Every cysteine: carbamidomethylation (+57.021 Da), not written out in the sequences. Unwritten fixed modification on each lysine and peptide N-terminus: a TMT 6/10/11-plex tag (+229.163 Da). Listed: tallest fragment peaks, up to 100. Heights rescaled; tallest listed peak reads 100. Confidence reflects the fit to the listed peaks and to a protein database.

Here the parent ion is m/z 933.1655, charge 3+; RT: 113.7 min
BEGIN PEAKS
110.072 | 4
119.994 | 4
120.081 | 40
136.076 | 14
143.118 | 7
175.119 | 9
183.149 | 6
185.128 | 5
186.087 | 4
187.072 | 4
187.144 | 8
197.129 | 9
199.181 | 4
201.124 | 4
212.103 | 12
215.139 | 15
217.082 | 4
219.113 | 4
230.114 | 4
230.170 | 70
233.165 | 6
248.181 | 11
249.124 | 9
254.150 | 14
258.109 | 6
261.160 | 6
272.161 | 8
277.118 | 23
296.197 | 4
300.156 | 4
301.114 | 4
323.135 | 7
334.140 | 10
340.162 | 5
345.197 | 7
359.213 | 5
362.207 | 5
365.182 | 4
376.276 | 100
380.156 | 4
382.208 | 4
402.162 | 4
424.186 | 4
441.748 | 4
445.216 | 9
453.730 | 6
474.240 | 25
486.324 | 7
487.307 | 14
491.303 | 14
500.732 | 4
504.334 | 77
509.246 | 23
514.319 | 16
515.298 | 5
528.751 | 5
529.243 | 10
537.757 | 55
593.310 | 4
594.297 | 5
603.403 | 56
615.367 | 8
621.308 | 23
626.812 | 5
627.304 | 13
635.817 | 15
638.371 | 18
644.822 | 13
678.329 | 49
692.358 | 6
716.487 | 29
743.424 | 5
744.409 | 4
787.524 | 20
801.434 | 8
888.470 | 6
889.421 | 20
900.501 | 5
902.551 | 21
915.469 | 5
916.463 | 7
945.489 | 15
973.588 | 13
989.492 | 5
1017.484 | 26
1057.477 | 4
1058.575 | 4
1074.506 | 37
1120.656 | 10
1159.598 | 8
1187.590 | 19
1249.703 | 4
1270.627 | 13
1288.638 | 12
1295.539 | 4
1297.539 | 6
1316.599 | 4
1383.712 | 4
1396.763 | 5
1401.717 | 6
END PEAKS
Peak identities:
immonium F 120.081
int. AL 185.128
int. QG 186.087
int. AD 187.072
int. IT-CO 187.144
int. IT-H2O 197.129
int. PN 212.103
int. IT 215.139
int. FA 219.113
cleaved tag 230.170
int. LF-CO 233.165
int. FE-CO 249.124
int. GIT-H2O 254.150
int. ADA 258.109
int. LF 261.160
int. GIT 272.161
int. FE 277.118
int. DAL 300.156
int. FAD 334.140
int. PNQ 340.162
b1 359.213
int. TLF 362.207
y1 376.276
int. FEF 424.186
b2 474.240
y2-H2O 486.324
y2 504.334
a3 593.310
y3 603.403
b3 621.308
b4 678.329
y4 716.487
y5 787.524
b6 889.421
y6 902.551
y7 973.588
a7 989.492
b7 1017.484
b8-NH3 1057.477
b8 1074.506
y8 1120.656
a9 1159.598
b9 1187.590
y9 1249.703
b10-H2O 1270.627
b10 1288.638
b11-H2O 1383.712
y10 1396.763
b11 1401.717
ID: EDFGPNQGITLFEFADALVQK (very high)
PTMs: only the fixed ones; Chemical formula: C123[13C]8H199N27[15N]2O38; Theoretical neutral mass: 2796.4740 Da; Error: +0.2 ppm; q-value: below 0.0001; Species: Synechococcus elongatus; Measured neutral mass: 2796.475 Da; Residues the ladder does not order: P5-N6

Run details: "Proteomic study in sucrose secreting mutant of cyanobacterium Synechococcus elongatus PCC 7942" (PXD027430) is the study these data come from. The origin of the sample is Synechococcus elongatus PCC 7942 = FACHB-805. Recorded for this sample: strain: PCC 7942. Peptides were produced with trypsin as the protease. The experiment used Q Exactive HF as its mass spectrometer.